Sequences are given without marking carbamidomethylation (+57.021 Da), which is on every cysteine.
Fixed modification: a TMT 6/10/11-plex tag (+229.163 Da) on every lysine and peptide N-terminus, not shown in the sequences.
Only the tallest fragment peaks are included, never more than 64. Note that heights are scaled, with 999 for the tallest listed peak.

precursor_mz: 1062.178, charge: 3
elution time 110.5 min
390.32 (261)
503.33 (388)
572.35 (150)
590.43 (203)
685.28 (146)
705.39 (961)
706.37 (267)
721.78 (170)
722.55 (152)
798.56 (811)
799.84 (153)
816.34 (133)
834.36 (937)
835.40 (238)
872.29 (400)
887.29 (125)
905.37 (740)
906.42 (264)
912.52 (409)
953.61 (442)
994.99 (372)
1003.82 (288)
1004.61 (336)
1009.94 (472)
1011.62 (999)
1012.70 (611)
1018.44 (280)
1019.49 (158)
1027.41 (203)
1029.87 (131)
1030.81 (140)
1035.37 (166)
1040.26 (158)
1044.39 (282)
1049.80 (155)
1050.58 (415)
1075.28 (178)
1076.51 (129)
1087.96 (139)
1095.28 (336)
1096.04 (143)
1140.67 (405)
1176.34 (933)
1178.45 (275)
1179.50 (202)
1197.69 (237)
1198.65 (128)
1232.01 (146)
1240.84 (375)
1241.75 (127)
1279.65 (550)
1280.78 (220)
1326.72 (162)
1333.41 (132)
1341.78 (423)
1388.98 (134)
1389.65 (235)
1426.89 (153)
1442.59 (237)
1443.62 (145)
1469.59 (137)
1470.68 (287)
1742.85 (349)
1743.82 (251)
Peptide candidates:
1) TLQLLNVGEEDDGEYTCLAEN(+0.98)SLGSAR - fairly confident
PTMs: deamidation on N21 | Elemental formula: C130[13C]4H215N34[15N]O52S | Calculated monoisotopic mass: 3183.5081 Da | Bonds covered: 19 of 26
Fragment annotation:
- b(7), 1011.62
- y(7), 705.39
- y(8), 834.36
- b(19)^2+, 1176.34
- b(5), 798.56
- y(9), 905.37
- b(7) iso1, 1012.70
- y(12), 1279.65
- b(15)^2+, 953.61
- b(22)^2+, 1341.78
- b(6), 912.52
- b(18)^2+, 1140.67
- y(16)^2+ or b(14)^2+, 872.29
- y(5), 503.33
- b(20)^2+, 1240.84
- b(14), 1742.85
- b(25)^2+, 1470.68
- y(10), 1018.44
- y(11), 1178.45
- y(7) iso1, 706.37
- y(9) iso1, 906.42
- y(4), 390.32
- y(8) iso1, 835.40
- b(9), 1197.69
- y(13), 1442.59
- y(12) iso1, 1280.78
- y(6), 590.43
- y(11) iso1, 1179.50
- y(13)^2+, 721.78
- b(10), 1326.72
- y(10) iso1, 1019.49
- b(24)^2+, 1426.89
- b(3), 572.35
- b(4), 685.28
- y(13) iso1, 1443.62
- y(8)-H2O, 816.34
- b(9) iso1, 1198.65

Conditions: The sample comes from Mus musculus. The proteins had been digested by trypsin. Which fragmentation method? CID. Expect fragment mass errors of up to 0.5 m/z.